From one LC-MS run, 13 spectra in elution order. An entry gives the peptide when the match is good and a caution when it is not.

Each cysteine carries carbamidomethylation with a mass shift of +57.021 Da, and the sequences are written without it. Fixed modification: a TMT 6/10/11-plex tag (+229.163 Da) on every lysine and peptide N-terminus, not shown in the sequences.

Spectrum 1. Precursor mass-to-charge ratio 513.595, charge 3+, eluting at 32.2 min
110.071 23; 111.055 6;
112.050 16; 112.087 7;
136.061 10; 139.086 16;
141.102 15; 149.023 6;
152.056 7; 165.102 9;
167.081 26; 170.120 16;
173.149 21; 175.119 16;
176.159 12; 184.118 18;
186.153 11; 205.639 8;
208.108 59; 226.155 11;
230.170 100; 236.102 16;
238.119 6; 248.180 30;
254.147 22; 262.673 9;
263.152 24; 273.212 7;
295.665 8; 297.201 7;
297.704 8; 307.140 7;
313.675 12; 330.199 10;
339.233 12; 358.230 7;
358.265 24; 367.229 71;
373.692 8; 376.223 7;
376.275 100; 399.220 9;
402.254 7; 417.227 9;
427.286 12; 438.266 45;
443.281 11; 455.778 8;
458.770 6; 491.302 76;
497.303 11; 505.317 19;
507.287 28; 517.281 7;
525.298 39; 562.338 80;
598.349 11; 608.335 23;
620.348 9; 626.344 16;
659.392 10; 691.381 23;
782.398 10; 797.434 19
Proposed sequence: HASTSS[Phospho]PADK
Confidence: likely
Alternative assignments: HASTS[Phospho]SPADK (unlikely)
Same sequence; the site is what is uncertain.
Protein's organism: Homo sapiens
Ion assignments, taking the likeliest candidate: 376.275 = y1 | 491.302 = y2 | 562.338 = y3 | 659.392 = y4 | 330.199 = y4++ | 367.229 = b1 | 184.118 = b1++ | 438.266 = b2 | 525.298 = b3 | 263.152 = b3++ | 626.344 = b4 | 313.675 = b4++ | 358.265 = y1-H2O | 507.287 = b3-H2O | 254.147 = b3-H2O++ | 608.335 = b4-H2O | 782.398 = b6-H3PO4 | 339.233 = a1 | 497.303 = a3 | 598.349 = a4 | 110.071 = immonium H | 230.170 = whole tag

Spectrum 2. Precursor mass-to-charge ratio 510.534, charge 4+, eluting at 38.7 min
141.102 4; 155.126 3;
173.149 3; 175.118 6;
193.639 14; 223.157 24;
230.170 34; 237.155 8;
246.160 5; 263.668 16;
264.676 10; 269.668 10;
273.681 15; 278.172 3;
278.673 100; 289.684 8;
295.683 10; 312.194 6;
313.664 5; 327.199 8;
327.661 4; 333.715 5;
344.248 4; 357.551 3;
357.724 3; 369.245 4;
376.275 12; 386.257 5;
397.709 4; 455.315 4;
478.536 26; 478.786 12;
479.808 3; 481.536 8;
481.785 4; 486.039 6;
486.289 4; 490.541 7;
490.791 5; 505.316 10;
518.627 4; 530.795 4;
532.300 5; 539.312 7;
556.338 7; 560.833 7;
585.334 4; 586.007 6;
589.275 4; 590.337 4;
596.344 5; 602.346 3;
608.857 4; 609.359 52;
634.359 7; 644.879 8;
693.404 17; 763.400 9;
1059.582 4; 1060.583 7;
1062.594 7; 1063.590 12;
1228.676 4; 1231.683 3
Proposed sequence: RST[Phospho]PAPKEEEK
Confidence: confident
Alternative assignments: none
Calculated mass: 2038.1069 Da | Matched intensity: 50% | Protein's organism: Homo sapiens
Ion assignments: 376.275 = y1 | 505.316 = y2 | 634.359 = y3 | 763.400 = y4 | 560.833 = y5++ | 609.359 = y6++ | 644.879 = y7++ | 693.404 = y8++ | 193.639 = b1++ | 237.155 = b2++ | 327.661 = b3++ | 556.338 = b3-H3PO4 | 278.673 = b3-H3PO4++ | 327.199 = b4-H3PO4++ | 486.039 = precursor-H3PO4++++ | 455.315 = int(PK) | 230.170 = whole tag | 486.289 = precursor-H3PO4++++ isotope

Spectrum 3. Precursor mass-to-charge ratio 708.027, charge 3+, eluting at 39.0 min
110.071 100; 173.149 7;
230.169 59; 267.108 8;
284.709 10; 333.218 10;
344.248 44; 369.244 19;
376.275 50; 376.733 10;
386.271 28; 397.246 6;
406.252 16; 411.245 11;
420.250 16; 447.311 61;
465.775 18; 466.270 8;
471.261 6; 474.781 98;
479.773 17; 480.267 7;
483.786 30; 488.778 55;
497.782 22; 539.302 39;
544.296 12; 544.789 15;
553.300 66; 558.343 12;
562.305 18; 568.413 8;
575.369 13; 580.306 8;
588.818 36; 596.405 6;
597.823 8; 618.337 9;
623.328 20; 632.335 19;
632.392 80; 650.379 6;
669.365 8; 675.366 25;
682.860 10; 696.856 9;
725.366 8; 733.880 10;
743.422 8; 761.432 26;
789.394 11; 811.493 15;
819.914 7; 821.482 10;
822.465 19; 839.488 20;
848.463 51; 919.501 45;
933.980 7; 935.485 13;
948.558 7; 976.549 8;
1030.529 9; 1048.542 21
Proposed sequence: RPLS[Phospho]SSHEASEGQAK
Confidence: probable
Alternative assignments: RPLSS[Phospho]SHEASEGQAK (unlikely)
Same sequence; the site is what is uncertain.
Calculated mass: 2121.0621 Da | Matched intensity: 61% | Protein's organism: Homo sapiens
Ion assignments, taking the likeliest candidate: 376.275 = y1 | 447.311 = y2 | 575.369 = y3 | 632.392 = y4 | 761.432 = y5 | 848.463 = y6 | 919.501 = y7 | 1048.542 = y8 | 386.271 = b1 | 596.405 = b3 | 558.343 = y3-NH3 | 743.422 = y5-H2O | 1030.529 = y8-H2O | 819.914 = y14-H3PO4++ | 333.218 = b4-H3PO4++ | 376.733 = b5-H3PO4++ | 839.488 = b6-H3PO4 | 420.250 = b6-H3PO4++ | 976.549 = b7-H3PO4 | 488.778 = b7-H3PO4++ | 553.300 = b8-H3PO4++ | 588.818 = b9-H3PO4++ | 632.335 = b10-H3PO4++ | 696.856 = b11-H3PO4++ | 725.366 = b12-H3PO4++ | 789.394 = b13-H3PO4++ | 568.413 = a3 | 675.366 = precursor-H3PO4+++ | 267.108 = int(HE) | 110.071 = immonium H | 230.169 = whole tag

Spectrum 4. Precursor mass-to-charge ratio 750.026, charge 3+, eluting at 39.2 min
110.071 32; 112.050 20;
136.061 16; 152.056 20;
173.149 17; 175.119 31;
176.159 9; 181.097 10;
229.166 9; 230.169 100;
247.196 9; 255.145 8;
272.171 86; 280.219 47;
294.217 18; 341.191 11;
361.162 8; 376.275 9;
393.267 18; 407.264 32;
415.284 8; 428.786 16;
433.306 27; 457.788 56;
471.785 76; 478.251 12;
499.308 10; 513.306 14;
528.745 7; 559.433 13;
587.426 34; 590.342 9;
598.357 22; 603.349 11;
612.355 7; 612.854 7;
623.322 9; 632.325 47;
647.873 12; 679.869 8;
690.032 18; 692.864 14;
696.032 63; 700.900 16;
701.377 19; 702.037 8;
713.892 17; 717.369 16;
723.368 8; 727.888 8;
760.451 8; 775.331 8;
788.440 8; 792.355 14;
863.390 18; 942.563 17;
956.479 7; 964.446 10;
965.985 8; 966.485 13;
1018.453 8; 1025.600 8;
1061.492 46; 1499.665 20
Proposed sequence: KPEEM[Oxidation]PTACPGHS[Phospho]PR
Confidence: confident
Alternative assignments: none
Calculated mass: 2247.0583 Da | Matched intensity: 49% | Protein's organism: Homo sapiens
Ion assignments: 175.119 = y1 | 272.171 = y2 | 587.426 = b1 | 294.217 = b1++ | 407.264 = b3++ | 942.563 = b4 | 471.785 = b4++ | 679.869 = b8++ | 255.145 = y2-NH3 | 341.191 = y3-H3PO4 | 478.251 = y4-H3PO4 | 632.325 = y6-H3PO4 | 792.355 = y7-H3PO4 | 863.390 = y8-H3PO4 | 964.446 = y9-H3PO4 | 1061.492 = y10-H3PO4 | 1025.600 = b5-CH4SO | 559.433 = a1 | 717.369 = precursor-H3PO4+++ | 110.071 = immonium H | 230.169 = whole tag

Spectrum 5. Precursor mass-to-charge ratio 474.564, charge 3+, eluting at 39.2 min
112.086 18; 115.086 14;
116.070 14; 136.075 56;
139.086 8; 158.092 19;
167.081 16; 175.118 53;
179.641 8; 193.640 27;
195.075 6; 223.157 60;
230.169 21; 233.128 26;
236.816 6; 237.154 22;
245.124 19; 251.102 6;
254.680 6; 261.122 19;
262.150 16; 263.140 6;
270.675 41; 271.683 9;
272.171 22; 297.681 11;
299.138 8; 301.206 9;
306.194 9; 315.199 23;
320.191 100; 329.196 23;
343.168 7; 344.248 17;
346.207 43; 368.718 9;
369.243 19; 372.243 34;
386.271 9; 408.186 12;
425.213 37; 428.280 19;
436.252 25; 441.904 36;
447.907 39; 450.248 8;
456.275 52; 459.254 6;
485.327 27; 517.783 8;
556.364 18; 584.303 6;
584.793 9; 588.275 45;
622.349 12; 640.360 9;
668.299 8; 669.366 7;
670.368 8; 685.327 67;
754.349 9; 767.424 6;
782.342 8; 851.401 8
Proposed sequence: RSPS[Phospho]PYYSR
Confidence: confident
Alternative assignments: none
Calculated mass: 1420.6703 Da | Matched intensity: 53%
Ion assignments: 175.118 = y1 | 262.150 = y2 | 425.213 = y3 | 588.275 = y4 | 685.327 = y5 | 343.168 = y5++ | 386.271 = b1 | 193.640 = b1++ | 237.154 = b2++ | 158.092 = y1-NH3 | 245.124 = y2-NH3 | 408.186 = y3-NH3 | 668.299 = y5-NH3 | 754.349 = y6-H3PO4 | 851.401 = y7-H3PO4 | 456.275 = b2-NH3 | 320.191 = b4-H3PO4++ | 368.718 = b5-H3PO4++ | 450.248 = b6-H3PO4++ | 441.904 = precursor-H3PO4+++ | 233.128 = int(PY-CO) | 251.102 = int(YS) | 261.122 = int(PY) | 112.086 = immonium R-NH3 | 136.075 = immonium Y | 230.169 = whole tag

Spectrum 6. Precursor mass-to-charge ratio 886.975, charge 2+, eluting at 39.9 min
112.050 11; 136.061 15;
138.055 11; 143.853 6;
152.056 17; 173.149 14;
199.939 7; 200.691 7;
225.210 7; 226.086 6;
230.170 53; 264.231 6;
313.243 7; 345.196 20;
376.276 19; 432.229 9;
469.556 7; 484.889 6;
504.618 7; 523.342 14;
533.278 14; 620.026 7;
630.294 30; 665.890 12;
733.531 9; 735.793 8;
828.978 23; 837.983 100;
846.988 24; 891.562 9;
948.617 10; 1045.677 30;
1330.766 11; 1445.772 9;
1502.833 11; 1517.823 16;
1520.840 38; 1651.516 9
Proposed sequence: DSES[Phospho]PSQKK
Confidence: confident
Alternative assignments: none
Calculated mass: 1771.9326 Da | Matched intensity: 53% | Protein's organism: Homo sapiens
Ion assignments: 376.276 = y1 | 733.531 = y2 | 948.617 = y4 | 1045.677 = y5 | 523.342 = y5++ | 345.196 = b1 | 432.229 = b2 | 1330.766 = y8-H3PO4 | 665.890 = y8-H3PO4++ | 630.294 = b4-H3PO4 | 533.278 = a3 | 837.983 = precursor-H3PO4++ | 230.170 = whole tag

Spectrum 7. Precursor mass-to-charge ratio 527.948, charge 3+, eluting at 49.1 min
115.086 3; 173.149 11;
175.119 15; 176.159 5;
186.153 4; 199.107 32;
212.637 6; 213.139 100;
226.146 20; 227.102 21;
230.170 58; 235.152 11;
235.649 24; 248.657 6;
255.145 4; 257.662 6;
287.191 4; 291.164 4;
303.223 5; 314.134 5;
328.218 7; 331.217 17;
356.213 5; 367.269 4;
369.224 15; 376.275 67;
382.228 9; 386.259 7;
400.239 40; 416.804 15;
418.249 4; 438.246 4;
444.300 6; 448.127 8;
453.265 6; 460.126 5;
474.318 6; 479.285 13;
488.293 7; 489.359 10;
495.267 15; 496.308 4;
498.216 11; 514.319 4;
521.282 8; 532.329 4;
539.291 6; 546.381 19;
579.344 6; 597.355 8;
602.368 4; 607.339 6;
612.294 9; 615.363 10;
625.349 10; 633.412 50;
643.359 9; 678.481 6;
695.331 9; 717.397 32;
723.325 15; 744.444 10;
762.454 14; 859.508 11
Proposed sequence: TS[Phospho]PQPESGIK
Confidence: confident
Alternative assignments: none
Calculated mass: 1580.8217 Da | Matched intensity: 40% | Protein's organism: Homo sapiens
Ion assignments: 376.275 = y1 | 489.359 = y2 | 546.381 = y3 | 633.412 = y4 | 762.454 = y5 | 859.508 = y6 | 331.217 = b1 | 498.216 = b2 | 723.325 = b4 | 744.444 = y5-H2O | 400.239 = b2-H3PO4 | 625.349 = b4-H3PO4 | 303.223 = a1 | 695.331 = a4 | 314.134 = int(PES) | 230.170 = whole tag

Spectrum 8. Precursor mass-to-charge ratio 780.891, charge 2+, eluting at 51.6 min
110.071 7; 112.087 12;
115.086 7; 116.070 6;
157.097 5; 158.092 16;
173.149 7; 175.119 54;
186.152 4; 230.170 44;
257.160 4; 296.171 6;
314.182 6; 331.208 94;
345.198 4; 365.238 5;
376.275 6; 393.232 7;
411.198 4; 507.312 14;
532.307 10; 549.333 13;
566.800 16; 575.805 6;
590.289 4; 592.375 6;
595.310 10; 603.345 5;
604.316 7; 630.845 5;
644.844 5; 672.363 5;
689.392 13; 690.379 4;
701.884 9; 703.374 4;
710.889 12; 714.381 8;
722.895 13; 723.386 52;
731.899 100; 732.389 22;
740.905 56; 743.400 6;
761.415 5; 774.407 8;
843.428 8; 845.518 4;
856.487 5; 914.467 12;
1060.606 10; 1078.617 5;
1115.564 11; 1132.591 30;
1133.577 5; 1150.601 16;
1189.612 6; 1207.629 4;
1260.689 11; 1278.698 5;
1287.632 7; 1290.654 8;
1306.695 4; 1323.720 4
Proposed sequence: YRAS[Phospho]ALGSDGVR
Confidence: confident
Alternative assignments: none
Calculated mass: 1559.7660 Da | Matched intensity: 57% | Protein's organism: Homo sapiens
Ion assignments: 175.119 = y1 | 331.208 = y3 | 590.289 = y6 | 703.374 = y7 | 774.407 = y8 | 393.232 = b1 | 549.333 = b2 | 158.092 = y1-NH3 | 257.160 = y2-NH3 | 314.182 = y3-NH3 | 843.428 = y9-H3PO4 | 914.467 = y10-H3PO4 | 532.307 = b2-NH3 | 603.345 = b3-NH3 | 689.392 = b4-H3PO4 | 1132.591 = b9-H3PO4 | 566.800 = b9-H3PO4++ | 1189.612 = b10-H3PO4 | 595.310 = b10-H3PO4++ | 644.844 = b11-H3PO4++ | 365.238 = a1 | 592.375 = a3 | 731.899 = precursor-H3PO4++ | 157.097 = int(GV) | 112.087 = immonium R-NH3 | 230.170 = whole tag

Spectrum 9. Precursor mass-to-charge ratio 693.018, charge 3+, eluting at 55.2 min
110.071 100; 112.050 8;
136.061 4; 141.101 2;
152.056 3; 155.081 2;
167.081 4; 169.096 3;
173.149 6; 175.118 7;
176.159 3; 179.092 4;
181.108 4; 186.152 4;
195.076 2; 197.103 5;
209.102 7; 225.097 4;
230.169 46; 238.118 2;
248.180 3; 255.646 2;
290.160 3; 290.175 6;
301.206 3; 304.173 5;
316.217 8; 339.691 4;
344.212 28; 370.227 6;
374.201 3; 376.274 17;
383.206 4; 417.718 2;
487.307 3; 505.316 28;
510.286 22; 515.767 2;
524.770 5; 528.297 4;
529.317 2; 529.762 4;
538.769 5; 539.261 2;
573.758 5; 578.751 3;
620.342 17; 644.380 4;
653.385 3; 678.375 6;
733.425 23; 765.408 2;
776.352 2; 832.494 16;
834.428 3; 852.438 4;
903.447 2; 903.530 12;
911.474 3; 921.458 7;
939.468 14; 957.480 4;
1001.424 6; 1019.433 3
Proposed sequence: NPS[Phospho]PASSSHAVLDEK
Confidence: confident
Alternative assignments: none
Calculated mass: 2076.0294 Da | Matched intensity: 73% | Protein's organism: Homo sapiens
Ion assignments: 376.274 = y1 | 505.316 = y2 | 620.342 = y3 | 733.425 = y4 | 832.494 = y5 | 903.530 = y6 | 344.212 = b1 | 776.352 = b5 | 487.307 = y2-H2O | 510.286 = b3-H3PO4 | 678.375 = b5-H3PO4 | 765.408 = b6-H3PO4 | 852.438 = b7-H3PO4 | 939.468 = b8-H3PO4 | 1019.433 = b8-H2O | 538.769 = b9-H3PO4++ | 578.751 = b9-H2O++ | 316.217 = a1 | 141.101 = int(PA-CO) | 169.096 = int(PA) | 181.108 = int(HA-CO) | 197.103 = int(SH-CO) | 209.102 = int(HA) | 225.097 = int(SH) | 110.071 = immonium H | 230.169 = whole tag

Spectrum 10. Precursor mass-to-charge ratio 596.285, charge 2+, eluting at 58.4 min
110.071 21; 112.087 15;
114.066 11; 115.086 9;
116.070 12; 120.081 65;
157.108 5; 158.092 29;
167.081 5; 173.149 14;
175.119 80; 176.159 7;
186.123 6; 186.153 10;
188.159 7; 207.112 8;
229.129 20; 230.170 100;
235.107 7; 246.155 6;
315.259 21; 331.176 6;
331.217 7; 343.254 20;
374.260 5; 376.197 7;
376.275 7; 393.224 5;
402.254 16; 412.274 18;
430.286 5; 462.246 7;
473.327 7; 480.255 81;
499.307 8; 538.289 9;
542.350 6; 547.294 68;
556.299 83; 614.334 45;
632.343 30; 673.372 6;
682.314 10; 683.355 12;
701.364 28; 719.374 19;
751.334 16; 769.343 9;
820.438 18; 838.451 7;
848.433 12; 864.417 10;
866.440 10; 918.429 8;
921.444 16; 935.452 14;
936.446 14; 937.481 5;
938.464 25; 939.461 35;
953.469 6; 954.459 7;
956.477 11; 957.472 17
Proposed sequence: LS[Phospho]SDSFAR
Confidence: likely
Alternative assignments: LSS[Phospho]DSFAR (unlikely); LSSDS[Phospho]FAR (unlikely)
Same sequence; the site is what is uncertain.
Protein's organism: Homo sapiens
Ion assignments, taking the likeliest candidate: 175.119 = y1 | 246.155 = y2 | 393.224 = y3 | 480.255 = y4 | 682.314 = y6 | 343.254 = b1 | 157.108 = y1-H2O | 158.092 = y1-NH3 | 229.129 = y2-NH3 | 376.197 = y3-NH3 | 462.246 = y4-H2O | 751.334 = y7-H3PO4 | 412.274 = b2-H3PO4 | 499.307 = b3-H3PO4 | 614.334 = b4-H3PO4 | 701.364 = b5-H3PO4 | 848.433 = b6-H3PO4 | 315.259 = a1 | 547.294 = precursor-H3PO4++ | 207.112 = int(SF-CO) | 235.107 = int(SF) | 112.087 = immonium R-NH3 | 120.081 = immonium F | 230.170 = whole tag

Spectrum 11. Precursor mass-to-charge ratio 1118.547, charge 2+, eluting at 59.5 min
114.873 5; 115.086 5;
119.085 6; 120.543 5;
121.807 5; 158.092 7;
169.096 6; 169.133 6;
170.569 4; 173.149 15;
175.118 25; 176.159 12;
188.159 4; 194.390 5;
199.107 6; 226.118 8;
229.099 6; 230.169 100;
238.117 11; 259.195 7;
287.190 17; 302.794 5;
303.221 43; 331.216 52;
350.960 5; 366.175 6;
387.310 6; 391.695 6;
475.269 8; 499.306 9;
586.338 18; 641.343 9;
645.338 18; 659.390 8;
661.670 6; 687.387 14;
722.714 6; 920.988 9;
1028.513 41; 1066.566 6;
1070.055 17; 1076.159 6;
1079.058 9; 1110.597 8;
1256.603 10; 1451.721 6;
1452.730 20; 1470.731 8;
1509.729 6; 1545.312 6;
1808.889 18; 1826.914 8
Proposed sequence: TPASTPVSGT[Phospho]PQASPMIER
Confidence: likely
Alternative assignments: TPASTPVS[Phospho]GTPQASPMIER (unlikely)
Same sequence; the site is what is uncertain.
Protein's organism: Homo sapiens
Ion assignments, taking the likeliest candidate: 175.118 = y1 | 645.338 = y5 | 1028.513 = y9 | 331.216 = b1 | 499.306 = b3 | 586.338 = b4 | 687.387 = b5 | 158.092 = y1-NH3 | 1451.721 = y14-H3PO4 | 1110.597 = b10-H3PO4 | 303.221 = a1 | 659.390 = a5 | 230.169 = whole tag

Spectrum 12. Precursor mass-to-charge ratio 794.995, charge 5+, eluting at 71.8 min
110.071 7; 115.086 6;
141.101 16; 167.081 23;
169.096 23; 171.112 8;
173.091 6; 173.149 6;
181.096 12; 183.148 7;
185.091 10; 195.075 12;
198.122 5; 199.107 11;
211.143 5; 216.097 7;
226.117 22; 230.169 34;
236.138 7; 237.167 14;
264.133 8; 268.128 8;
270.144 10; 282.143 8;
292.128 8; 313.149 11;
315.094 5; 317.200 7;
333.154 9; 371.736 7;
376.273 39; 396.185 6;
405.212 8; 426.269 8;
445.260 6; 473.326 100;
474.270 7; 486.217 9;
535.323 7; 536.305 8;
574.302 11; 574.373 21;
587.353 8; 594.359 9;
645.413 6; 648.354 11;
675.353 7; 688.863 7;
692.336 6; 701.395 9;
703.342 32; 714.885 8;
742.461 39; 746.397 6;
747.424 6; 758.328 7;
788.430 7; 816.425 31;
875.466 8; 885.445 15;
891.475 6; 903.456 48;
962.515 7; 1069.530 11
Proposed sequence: SQEELSPS[Phospho]PPLLNPSTPQSTESQPTTGEPATPK
Confidence: likely
Alternative assignments: none
Ion assignments: 376.273 = y1 | 473.326 = y2 | 237.167 = y2++ | 574.373 = y3 | 645.413 = y4 | 742.461 = y5 | 371.736 = y5++ | 317.200 = b1 | 445.260 = b2 | 574.302 = b3 | 703.342 = b4 | 816.425 = b5 | 903.456 = b6 | 885.445 = b6-H2O | 1069.530 = b8-H3PO4 | 788.430 = a5 | 875.466 = a6 | 141.101 = int(PA-CO) | 167.081 = int(SP-H2O) | 169.096 = int(PA) | 171.112 = int(TP-CO) | 173.091 = int(AT) | 181.096 = int(TP-H2O) | 183.148 = int(PL-CO) | 185.091 = int(SP) | 198.122 = int(PQ-CO) | 199.107 = int(TP) | 211.143 = int(PL) | 216.097 = int(QS) | 226.117 = int(PQ) | 270.144 = int(PAT) | 313.149 = int(PQS) | 486.217 = int(PTTGE) | 535.323 = int(PPLLN) | 230.169 = whole tag

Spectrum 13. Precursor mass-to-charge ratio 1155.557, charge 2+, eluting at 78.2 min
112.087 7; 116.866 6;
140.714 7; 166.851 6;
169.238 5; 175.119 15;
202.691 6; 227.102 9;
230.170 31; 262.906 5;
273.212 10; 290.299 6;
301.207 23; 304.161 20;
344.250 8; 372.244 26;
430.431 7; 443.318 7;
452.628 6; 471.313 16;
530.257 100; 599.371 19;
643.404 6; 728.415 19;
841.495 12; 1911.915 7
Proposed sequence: AAVQELSS[Phospho]SILAGEDPEER
Confidence: possible
Alternative assignments: AAVQELSSS[Phospho]ILAGEDPEER (unlikely); AAVQELS[Phospho]SSILAGEDPEER (unlikely)
Same sequence; the site is what is uncertain.
Protein's organism: Homo sapiens
Ion assignments, taking the likeliest candidate: 175.119 = y1 | 304.161 = y2 | 530.257 = y4 | 301.207 = b1 | 372.244 = b2 | 471.313 = b3 | 599.371 = b4 | 728.415 = b5 | 841.495 = b6 | 1911.915 = y18-H3PO4 | 273.212 = a1 | 344.250 = a2 | 443.318 = a3 | 227.102 = int(PE) | 112.087 = immonium R-NH3 | 230.170 = whole tag

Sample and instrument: The sample originates from Homo sapiens. The digesting enzyme was trypsin. For these measurements the instrument was Q Exactive.